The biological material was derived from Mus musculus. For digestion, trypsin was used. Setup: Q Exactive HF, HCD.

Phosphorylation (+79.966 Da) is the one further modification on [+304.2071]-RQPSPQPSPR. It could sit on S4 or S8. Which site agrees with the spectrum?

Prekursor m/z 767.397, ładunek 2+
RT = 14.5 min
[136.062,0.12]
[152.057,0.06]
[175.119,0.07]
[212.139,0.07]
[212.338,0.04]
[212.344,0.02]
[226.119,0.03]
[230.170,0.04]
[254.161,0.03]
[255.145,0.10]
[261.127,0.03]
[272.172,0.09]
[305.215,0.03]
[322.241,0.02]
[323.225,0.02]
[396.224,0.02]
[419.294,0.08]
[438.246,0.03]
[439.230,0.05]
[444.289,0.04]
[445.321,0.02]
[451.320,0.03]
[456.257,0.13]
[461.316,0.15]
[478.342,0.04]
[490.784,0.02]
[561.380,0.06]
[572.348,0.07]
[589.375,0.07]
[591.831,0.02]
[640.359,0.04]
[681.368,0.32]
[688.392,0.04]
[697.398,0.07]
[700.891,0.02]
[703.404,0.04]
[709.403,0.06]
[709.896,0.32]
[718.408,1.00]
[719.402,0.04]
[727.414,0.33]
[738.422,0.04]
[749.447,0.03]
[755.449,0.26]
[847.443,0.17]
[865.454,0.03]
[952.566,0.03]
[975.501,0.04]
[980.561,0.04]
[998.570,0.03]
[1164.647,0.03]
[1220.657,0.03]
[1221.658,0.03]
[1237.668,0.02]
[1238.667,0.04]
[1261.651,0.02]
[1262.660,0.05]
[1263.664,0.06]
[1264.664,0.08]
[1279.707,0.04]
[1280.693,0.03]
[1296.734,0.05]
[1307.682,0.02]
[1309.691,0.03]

A fit to y4 at 456.257 and y6 at 681.368 is obtained with S4 and not with S8. Answer: S4 ([+304.2071]-RQPS[+79.9663]PQPSPR).

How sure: 99%
Peak annotations: [(175.119, "y1"), (226.119, "internal QP"), (254.161, "y2-H2O"), (255.145, "y2-NH3"), (272.172, "y2"), (305.215, "intact tag"), (438.246, "y4-H2O"), (439.230, "y4-NH3"), (456.257, "y4"), (461.316, "b1"), (490.784, "b6-H3PO4++"), (561.380, "a2"), (572.348, "b2-NH3"), (589.375, "b2"), (681.368, "y6"), (718.408, "precursor-H3PO4++"), (755.449, "b4-H3PO4"), (847.443, "y8-H3PO4"), (975.501, "y9-H3PO4"), (980.561, "b6-H3PO4"), (1164.647, "b8-H3PO4")]